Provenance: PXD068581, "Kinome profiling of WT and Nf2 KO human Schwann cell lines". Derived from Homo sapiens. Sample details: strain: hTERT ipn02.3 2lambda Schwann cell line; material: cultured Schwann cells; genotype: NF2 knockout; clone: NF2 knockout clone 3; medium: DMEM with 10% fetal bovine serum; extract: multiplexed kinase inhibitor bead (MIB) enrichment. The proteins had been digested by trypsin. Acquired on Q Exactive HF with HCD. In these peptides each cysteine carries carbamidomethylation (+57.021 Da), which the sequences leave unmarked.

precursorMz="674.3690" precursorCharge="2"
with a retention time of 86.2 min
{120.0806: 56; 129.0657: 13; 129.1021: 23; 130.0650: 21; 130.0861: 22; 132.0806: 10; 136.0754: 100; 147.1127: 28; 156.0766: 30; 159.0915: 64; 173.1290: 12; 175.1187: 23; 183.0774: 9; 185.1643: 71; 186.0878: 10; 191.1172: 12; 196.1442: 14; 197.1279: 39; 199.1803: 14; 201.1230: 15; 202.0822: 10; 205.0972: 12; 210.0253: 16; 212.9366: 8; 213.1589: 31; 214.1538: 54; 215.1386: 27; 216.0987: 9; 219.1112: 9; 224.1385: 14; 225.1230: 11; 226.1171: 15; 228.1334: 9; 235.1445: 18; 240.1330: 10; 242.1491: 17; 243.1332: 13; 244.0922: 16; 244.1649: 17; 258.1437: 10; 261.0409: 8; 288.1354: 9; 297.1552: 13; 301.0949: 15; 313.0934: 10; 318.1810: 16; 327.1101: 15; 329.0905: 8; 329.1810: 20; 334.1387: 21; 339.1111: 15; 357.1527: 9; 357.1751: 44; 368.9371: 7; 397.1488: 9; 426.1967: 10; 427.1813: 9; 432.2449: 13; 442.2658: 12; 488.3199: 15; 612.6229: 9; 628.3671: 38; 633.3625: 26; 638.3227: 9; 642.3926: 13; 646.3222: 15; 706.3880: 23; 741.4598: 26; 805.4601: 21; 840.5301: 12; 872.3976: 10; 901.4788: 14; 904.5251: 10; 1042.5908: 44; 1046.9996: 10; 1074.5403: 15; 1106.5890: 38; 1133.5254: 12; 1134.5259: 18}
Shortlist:
* QISDVVM(ox)ASLLR (99%)
Modified residues: oxidation on M7
Explained intensity: 23%
Protein match: Importin subunit beta-1 (KPNB1, Q14974)
Residues: 602-613
Measured neutral mass: 1346.723 Da
Specificity: one end was not made by the enzyme
Order not fixed by the main ion series: Q1-I2, M7-A8, S9-L11
Fragment assignments: 175.1187 = y1, 214.1538 = a2, 224.1385 = b2-H2O, 225.1230 = b2-NH3, 242.1491 = b2, 329.1810 = b3, 426.1967 = b4-H2O, 427.1813 = b4-NH3, 488.3199 = y4, 642.3926 = y6-CH4SO, 706.3880 = y6, 741.4598 = y7-CH4SO, 805.4601 = y7, 840.5301 = y8-CH4SO, 904.5251 = y8, 1042.5908 = y10-CH4SO, 1106.5890 = y10